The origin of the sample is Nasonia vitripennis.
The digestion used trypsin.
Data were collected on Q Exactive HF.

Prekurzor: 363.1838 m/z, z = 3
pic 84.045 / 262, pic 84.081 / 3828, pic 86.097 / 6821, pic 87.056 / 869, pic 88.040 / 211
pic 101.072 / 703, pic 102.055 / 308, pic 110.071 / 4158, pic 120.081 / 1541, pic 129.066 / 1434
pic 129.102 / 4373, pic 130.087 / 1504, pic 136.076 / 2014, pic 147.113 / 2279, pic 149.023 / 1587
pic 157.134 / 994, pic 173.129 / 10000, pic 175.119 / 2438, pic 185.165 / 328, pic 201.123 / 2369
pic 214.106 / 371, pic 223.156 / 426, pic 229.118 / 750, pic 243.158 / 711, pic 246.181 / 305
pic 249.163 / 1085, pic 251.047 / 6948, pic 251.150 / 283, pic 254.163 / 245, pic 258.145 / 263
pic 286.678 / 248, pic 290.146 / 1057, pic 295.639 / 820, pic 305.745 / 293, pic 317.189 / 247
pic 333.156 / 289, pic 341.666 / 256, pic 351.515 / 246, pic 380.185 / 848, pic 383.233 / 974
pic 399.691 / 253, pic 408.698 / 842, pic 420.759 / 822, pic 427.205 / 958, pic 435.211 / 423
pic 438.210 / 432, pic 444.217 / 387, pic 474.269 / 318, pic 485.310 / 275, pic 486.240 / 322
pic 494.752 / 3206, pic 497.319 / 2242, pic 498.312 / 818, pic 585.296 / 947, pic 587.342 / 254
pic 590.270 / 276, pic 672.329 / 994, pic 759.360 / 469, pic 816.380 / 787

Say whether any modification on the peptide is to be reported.
Yes, record deamidation on N8.

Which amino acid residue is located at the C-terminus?
Lysine, written K.

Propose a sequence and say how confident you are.
SLAGSSSN(+0.98)HVK
Estimated probability: 0.98

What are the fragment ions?
imm K-NH3 at 84.081, imm L/I at 86.097, int(AG-CO) at 101.072, imm H at 110.071, int(AG) at 129.066, y1-H2O at 129.102, y1-NH3 at 130.087, y1 at 147.113, a2 at 173.129, b2 at 201.123, y2 at 246.181, y7 2+ at 380.185, y3 at 383.233, y8-H2O 2+ at 399.691, y8 2+ at 408.698, y9-H2O 2+ at 435.211, y9 2+ at 444.217, y5 at 585.296, b7 at 590.270, y6 at 672.329, y7 at 759.360, y8 at 816.380

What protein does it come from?
Fructose-bisphosphate aldolase (100118253, A0A7M7Q3V4), residues 352 to 362.

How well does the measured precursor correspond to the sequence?
Error in ppm: -0.9 (calculated m/z 363.1841).

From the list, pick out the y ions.
y1, y2, y3, y5, y6, y7, y8 and y9.

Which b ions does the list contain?
b2 and b7.